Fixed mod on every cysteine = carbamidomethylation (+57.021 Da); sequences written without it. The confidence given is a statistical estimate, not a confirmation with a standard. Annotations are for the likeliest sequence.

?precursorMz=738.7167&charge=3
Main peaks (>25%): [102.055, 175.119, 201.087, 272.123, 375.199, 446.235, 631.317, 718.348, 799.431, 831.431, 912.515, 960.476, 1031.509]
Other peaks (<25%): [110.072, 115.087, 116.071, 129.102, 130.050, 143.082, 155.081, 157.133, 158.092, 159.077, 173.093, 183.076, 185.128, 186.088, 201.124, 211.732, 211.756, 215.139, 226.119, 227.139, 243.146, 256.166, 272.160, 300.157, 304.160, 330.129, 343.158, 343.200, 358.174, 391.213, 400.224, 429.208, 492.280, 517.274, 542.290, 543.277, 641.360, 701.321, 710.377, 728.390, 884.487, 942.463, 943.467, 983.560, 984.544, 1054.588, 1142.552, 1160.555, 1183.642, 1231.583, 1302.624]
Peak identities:
175.119 → y1 +R
304.160 → y2 +E
375.199 → y3 +A
446.235 → y4 +A
517.274 → y5 +A
631.317 → y6 +N
718.348 → y7 +S
831.431 → y8 +L
960.476 → y9 +E
1031.509 → y10 +A
1160.555 → y11 +E
1231.583 → y12 +A
1302.624 → y13 +A
243.146 → b2 +NK
429.208 → b4 +GE
542.290 → b5 +L
641.360 → b6 +V
728.390 → b7 +S
799.431 → b8 +A
400.224 → b8++
912.515 → b9 +I
983.560 → b10 +A
492.280 → b10++
1054.588 → b11 +A
1183.642 → b12 +E
158.092 → y1-NH3
358.174 → y3-NH3
701.321 → y7-NH3
942.463 → y9-H2O
1142.552 → y11-H2O
226.119 → b2-NH3
710.377 → b7-H2O
391.213 → b8-H2O++
115.087 → internal AA-CO
143.082 → internal AA
157.133 → internal AI-CO
159.077 → internal SA
173.093 → internal AE-CO
183.076 → internal AE-H2O
185.128 → internal AI
186.088 → internal NA
201.087 → internal AE
201.124 → internal LS
256.166 → internal AIA
272.123 → internal AAE
272.160 → internal SAI
300.157 → internal GEL
330.129 → internal EAE
343.200 → internal SAIA
102.055 → Imm-E
943.467 → y9-H2O isotope
Sequence: NKGELVSAIAAEAELSNAAAER
Reliability: near certain
Mods: none; Elemental formula: C92H156N28O35; Error: -0.2 ppm; Backbone bonds with an ion: 19 of 21; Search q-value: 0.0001; Taxon: Cupriavidus necator; Measured neutral mass: 2213.128 Da; Residues the ladder does not order: N1-K2, G3-E4

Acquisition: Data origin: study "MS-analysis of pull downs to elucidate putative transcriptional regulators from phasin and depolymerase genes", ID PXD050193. Origin (species): Cupriavidus necator H16. Conditions of this sample: strain: Re2058/pCB113 (derived from H16); material: promoter pull-down eluate from crude protein extract; medium: mineral salts medium with canola oil and urea; treatment: promoter DNA pull-down. The proteins underwent trypsin digestion. The mass spectrometer used for acquisition was Q Exactive HF. The peak lists were processed by MaxQuant, which moves fragments of known charge to their 1+ m/z.